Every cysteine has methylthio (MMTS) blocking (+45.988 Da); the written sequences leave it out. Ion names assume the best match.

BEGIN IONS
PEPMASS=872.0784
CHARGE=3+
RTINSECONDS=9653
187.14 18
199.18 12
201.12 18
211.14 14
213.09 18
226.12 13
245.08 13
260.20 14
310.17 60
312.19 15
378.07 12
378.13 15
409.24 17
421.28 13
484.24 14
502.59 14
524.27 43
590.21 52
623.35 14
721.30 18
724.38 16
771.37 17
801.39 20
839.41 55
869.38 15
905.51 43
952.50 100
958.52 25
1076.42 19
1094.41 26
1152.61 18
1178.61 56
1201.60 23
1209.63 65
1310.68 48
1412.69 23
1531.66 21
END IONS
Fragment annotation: y2 at 310.17, y3 at 409.24, y4 at 524.27, y6 at 724.38, y7 at 839.41, y8 at 952.50, y10 at 1152.61, y11 at 1209.63, y12 at 1310.68, b6 at 721.30, b9 at 1094.41, b2-18 at 213.09, b5-18 at 590.21, internal SI at 201.12, internal PL at 211.14, internal ED at 245.08, internal PLT at 312.19, internal FDD at 378.13
Rank 1: ETFDDLEEDPLTGSILDTVDVYK (very strong)
Modifications: none
Monoisotopic mass: 2613.2221 Da
Mass error: -3.4 ppm
Explained intensity: 61%
Backbone bonds with an ion: 11 of 22
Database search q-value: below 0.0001
Source protein: Nonsense-mediated mRNA decay protein 5 (NMD5, P46970)
Species: Saccharomyces cerevisiae
Stretches of unproven order: E1-L6, E7-D9, P10-L11, S14-I15, T18-V19, Y22-K23

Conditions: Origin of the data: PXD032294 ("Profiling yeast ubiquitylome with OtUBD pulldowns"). The biological material was derived from Saccharomyces cerevisiae. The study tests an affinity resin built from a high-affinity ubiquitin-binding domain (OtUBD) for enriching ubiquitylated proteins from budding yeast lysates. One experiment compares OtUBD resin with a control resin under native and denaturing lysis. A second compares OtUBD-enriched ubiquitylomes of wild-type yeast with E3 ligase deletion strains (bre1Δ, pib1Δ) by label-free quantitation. The sample: material: whole cell lysate, affinity pulldown eluate; medium: YPD; time: mid-exponential phase. The sample was digested using trypsin. Recorded on Q Exactive.